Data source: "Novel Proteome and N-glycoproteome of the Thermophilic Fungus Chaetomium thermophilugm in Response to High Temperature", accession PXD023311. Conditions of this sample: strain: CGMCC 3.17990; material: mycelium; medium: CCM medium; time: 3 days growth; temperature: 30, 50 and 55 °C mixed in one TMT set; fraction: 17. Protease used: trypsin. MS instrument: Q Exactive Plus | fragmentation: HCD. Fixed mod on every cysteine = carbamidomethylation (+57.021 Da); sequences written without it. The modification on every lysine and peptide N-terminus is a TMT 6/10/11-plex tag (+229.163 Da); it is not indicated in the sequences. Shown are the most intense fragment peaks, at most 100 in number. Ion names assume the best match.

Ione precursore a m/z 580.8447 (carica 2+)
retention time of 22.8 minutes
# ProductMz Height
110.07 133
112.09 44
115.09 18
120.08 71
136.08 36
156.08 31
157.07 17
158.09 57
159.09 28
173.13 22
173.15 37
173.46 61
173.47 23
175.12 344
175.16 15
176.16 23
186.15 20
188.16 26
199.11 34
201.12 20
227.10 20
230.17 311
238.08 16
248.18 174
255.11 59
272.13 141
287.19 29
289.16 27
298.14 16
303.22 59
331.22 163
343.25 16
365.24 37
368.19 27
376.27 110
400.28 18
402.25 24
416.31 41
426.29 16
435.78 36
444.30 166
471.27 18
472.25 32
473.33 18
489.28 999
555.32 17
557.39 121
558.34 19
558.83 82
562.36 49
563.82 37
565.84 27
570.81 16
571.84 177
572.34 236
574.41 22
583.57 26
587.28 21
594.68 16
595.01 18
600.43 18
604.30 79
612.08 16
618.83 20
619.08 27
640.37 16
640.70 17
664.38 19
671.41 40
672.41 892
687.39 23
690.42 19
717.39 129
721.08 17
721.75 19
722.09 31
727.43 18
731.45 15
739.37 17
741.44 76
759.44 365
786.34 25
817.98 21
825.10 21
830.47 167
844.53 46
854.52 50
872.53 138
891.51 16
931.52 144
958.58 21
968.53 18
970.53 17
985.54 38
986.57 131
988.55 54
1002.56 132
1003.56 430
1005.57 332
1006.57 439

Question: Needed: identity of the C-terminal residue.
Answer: Arginine, written R.

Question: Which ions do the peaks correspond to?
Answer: 489.28 -> y4; 672.41 -> b4; 759.44 -> b5; 175.12 -> y1; 230.17 -> tag ion; 572.34 -> prec-NH3^2; 571.84 -> prec-H2O^2; 830.47 -> y7; 444.30 -> b2; 331.22 -> b1; 272.13 -> y2-NH3; 872.53 -> b6; 986.57 -> b7; 717.39 -> y6; 557.39 -> b3; 604.30 -> y5; 741.44 -> b5-H2O; 303.22 -> a1; 158.09 -> y1-NH3; 854.52 -> b6-H2O; 844.53 -> a6; 112.09 -> R-NH3 immonium; 416.31 -> a2; 472.25 -> y4-NH3; 289.16 -> y2; 402.25 -> y3; 173.13 -> internal SL-CO; 587.28 -> y5-NH3; 958.58 -> a7; 201.12 -> internal SL; 471.27 -> y4-H2O; 426.29 -> b2-H2O; 731.45 -> a5

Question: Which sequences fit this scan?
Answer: TILDSLNR, probability 99%

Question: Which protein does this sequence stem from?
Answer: Protein transport protein SEC24 (CTHT_0048450, G0SB06, Chaetomium thermophilum), residues 361 to 368.

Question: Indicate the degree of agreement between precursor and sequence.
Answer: Referenced to the computed m/z of 580.8455, the error is -1.3 ppm.

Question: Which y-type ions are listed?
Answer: y1, y2, y3, y4, y5, y6 and y7.

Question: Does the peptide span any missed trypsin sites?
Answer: None were missed.